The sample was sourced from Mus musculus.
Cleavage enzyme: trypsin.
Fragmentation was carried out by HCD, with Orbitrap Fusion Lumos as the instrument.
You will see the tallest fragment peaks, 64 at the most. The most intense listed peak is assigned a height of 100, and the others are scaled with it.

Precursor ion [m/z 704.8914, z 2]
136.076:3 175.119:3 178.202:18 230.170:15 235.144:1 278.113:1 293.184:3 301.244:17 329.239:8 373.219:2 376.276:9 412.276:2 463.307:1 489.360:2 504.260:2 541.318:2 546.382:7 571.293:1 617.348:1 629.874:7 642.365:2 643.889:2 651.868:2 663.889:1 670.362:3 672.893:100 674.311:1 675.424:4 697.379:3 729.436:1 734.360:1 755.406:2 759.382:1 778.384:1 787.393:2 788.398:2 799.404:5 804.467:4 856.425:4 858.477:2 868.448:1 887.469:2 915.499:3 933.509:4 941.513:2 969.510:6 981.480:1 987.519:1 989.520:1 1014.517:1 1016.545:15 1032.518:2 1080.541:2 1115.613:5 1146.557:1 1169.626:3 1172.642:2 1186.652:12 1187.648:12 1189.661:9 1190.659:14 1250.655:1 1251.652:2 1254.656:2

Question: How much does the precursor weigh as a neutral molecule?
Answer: With 1.00728 as the proton mass, (m/z − 1.00728) × 2 = 1407.768 Da.

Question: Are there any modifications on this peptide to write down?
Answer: Affirmative: a TMT 6/10/11-plex tag on the N-terminus, oxidation on M2 and a TMT 6/10/11-plex tag on K8.

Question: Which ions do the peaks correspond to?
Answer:
mz,ion
230.170,intact tag
301.244,a1
329.239,b1
376.276,y1
412.276,b2-CH4SO
489.360,y2
541.318,b3-CH4SO
546.382,y3
670.362,b4-CH4SO
672.893,p-CH4SO++
675.424,y4
734.360,b4
799.404,b5-CH4SO
804.467,y5
856.425,b6-CH4SO
915.499,y6-H2O
933.509,y6
969.510,b7-CH4SO
1016.545,y7-CH4SO
1080.541,y7

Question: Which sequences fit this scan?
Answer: (+229.16)-VM(+15.99)EEEGLK(+229.16) [0.99]